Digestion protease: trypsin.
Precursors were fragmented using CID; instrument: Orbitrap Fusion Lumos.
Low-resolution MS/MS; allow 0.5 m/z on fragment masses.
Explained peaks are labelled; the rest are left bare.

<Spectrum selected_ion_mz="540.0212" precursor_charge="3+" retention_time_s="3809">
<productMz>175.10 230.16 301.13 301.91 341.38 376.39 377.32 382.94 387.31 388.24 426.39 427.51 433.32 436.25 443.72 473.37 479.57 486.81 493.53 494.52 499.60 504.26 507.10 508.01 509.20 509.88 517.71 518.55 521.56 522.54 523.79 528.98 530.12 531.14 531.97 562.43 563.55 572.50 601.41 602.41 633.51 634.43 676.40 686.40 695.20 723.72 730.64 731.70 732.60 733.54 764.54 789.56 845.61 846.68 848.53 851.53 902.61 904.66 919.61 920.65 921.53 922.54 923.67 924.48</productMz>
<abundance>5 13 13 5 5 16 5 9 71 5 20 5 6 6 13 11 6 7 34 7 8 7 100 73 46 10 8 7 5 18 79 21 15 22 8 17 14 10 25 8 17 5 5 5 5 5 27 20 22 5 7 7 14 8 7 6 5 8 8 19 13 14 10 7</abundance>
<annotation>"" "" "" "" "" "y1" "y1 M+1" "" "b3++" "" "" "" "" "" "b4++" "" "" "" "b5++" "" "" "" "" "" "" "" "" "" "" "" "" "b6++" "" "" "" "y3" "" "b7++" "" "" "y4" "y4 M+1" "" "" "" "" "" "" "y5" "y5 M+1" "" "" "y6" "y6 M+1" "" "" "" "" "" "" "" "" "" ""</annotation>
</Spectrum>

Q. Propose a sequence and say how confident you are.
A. [+229.1629]-K[+229.1629]ADIVASVK[+229.1629]
Probability correct: 0.99

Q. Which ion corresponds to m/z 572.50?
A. Ion: b7++. m/z: 572.50. Corresponds to the first 7 residues (KADIVAS), charge 2+.

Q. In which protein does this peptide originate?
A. Nitrogen assimilation regulatory protein (Synpcc7942_1527, Q31N12), residues 322 to 330.

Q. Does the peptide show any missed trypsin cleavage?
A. 1, C-terminal to K1.

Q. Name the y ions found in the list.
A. y1, y3, y4, y5 and y6.